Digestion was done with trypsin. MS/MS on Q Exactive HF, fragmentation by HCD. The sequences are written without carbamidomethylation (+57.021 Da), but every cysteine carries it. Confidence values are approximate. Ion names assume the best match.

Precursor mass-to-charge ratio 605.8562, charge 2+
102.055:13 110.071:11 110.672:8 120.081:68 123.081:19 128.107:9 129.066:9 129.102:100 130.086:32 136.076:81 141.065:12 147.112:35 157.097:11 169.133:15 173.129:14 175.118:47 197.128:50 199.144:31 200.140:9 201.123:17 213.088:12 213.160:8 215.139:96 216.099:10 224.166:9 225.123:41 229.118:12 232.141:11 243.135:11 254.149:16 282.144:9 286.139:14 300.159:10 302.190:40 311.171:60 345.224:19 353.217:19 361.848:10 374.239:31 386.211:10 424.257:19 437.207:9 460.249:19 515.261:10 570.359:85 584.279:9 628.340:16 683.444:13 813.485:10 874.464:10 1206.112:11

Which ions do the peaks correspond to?
y1 +K 147.112; y3 +NI 374.239; y5 +PV 570.359; y6 +L 683.444; b2 +EL 243.135; b3 +G 300.159; y1-H2O 129.102; y1-NH3 130.086; b2-H2O 225.123; b3-H2O 282.144; a1 102.055; a2 215.139; internal GVE 286.139; internal PVN 311.171; internal LPVN 424.257

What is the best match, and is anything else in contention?
ELGVELPVNIK - 99%